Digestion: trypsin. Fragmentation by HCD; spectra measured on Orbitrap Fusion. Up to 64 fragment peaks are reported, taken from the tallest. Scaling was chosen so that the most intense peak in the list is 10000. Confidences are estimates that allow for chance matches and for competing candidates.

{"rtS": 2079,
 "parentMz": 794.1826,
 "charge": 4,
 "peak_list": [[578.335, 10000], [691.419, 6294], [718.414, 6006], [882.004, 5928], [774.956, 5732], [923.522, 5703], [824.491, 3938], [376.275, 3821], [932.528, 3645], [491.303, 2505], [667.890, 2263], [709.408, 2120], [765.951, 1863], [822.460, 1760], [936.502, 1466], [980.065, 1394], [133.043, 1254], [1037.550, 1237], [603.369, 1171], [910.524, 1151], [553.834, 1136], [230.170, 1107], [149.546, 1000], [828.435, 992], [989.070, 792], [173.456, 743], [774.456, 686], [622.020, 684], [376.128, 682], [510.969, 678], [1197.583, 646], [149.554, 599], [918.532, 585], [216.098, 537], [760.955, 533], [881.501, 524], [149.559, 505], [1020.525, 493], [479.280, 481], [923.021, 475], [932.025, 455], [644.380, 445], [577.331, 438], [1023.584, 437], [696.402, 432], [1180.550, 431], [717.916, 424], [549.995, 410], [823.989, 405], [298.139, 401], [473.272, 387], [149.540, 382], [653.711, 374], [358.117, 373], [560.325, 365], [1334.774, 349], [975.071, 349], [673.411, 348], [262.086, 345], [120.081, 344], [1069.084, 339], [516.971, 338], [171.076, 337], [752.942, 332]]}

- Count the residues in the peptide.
  21 amino acid residues.

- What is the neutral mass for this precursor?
  Multiplying (m/z − 1.00728) by 4 gives a neutral mass of 3172.701 Da.

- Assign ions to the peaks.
  376.275 → y1
491.303 → y2
578.335 → y3
691.419 → y4
822.460 → y5
936.502 → y6
1037.550 → y7
1197.583 → y8
553.834 → b5 2+
603.369 → b6 2+
1334.774 → b7
667.890 → b7 2+
718.414 → b8 2+
774.956 → b9 2+
824.491 → b10 2+
882.004 → b11 2+
932.528 → b12 2+
989.070 → b13 2+
1069.084 → b14 2+
560.325 → y3-H2O
673.411 → y4-H2O
1020.525 → y7-NH3
1180.550 → y8-NH3
709.408 → b8-H2O 2+
765.951 → b9-H2O 2+
923.522 → b12-H2O 2+
980.065 → b13-H2O 2+
216.098 → int(TN)
262.086 → int(C[Carbamidomethyl]T)
358.117 → int(C[Carbamidomethyl]TN-H2O)
376.128 → int(C[Carbamidomethyl]TN)
133.043 → C(cam) immonium
230.170 → intact tag

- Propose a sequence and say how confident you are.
  - [TMT6plex]-VK[TMT6plex]EYQVETIVDTLC[Carbamidomethyl]TNMLSDK[TMT6plex] - 99%

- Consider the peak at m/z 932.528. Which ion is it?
  Peak at m/z 932.528, assigned b12 2+: the first 12 residues (VKEYQVETIVDT), charge 2+.

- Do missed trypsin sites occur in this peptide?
  Missed cleavage count: 1; located after K2.